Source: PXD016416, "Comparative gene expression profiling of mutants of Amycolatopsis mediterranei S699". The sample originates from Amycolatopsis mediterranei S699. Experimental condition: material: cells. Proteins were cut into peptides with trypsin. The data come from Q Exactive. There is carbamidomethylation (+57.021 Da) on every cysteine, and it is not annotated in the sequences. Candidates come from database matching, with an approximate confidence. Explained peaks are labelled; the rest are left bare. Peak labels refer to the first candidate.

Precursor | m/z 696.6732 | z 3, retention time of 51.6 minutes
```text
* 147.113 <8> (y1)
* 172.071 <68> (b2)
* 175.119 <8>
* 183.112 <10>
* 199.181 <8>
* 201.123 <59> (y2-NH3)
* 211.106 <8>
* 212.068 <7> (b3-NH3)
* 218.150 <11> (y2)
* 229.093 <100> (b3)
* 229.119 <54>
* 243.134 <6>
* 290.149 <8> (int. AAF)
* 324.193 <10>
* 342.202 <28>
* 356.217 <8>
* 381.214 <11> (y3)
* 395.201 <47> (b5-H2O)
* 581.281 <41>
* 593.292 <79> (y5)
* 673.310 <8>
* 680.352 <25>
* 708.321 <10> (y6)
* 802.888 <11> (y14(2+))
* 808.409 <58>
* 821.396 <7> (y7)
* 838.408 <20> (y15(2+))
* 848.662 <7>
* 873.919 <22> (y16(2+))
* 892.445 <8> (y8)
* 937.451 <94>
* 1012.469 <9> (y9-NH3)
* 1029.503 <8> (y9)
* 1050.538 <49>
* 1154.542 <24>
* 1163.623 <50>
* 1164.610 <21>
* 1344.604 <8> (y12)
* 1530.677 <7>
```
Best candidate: NGGIAAFIDAEHALDPDYAK (secure, 99%)
Calculated mass: 2086.9960 Da
Mass error: +0.9 ppm
Backbone bonds with an ion: 14 of 19
Protein match: Protein RecA (recA, A0A9R0U7P0)
Residues: 87-106
Protein's organism: Amycolatopsis mediterranei
Likely interfering peptide: EVLLEQVWGYR (2+, m/z 696.37): 175.119 = y1; 229.119 = b2; 342.202 = b3; 581.281 = y4; 680.352 = y5; 808.409 = y6; 937.451 = y7; 1050.538 = y8; 1163.623 = y9